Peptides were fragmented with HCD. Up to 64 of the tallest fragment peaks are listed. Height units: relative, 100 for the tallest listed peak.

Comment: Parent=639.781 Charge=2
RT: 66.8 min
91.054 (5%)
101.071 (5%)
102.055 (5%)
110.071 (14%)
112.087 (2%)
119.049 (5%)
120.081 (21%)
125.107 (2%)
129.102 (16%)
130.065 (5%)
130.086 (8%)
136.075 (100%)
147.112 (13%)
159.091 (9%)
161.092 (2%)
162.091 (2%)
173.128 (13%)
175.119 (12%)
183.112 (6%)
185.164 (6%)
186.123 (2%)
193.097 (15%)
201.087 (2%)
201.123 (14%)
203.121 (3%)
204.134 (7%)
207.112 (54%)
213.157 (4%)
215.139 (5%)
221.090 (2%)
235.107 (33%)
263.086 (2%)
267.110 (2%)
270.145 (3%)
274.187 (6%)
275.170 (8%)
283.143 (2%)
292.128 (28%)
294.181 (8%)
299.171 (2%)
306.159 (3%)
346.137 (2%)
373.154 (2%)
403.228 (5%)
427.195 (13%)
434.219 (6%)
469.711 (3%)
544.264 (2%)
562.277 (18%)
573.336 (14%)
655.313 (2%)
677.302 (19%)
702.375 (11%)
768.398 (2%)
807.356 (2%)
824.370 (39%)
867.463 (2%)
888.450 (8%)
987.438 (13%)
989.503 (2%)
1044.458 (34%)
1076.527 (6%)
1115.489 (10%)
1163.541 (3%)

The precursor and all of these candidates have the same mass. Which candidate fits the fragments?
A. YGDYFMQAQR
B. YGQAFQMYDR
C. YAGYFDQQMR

The peptide is YAGYFDQQMR (C). b and y ions matched to peaks: 3 for A, 3 for B and 11 for C.

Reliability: 0.99
Annotated peaks:
mz,ion
136.075,immonium Y
207.112,a2
824.370,y6
1044.458,y8
235.107,b2
292.128,b3
120.081,immonium F
677.302,y5
562.277,y4
193.097,int. GY-CO
987.438,y7
175.119,y1
1115.489,y9
434.219,y3
101.071,immonium Q
306.159,y2
112.087,immonium R-NH3
221.090,int. GY
807.356,y6-NH3
544.264,y4-H2O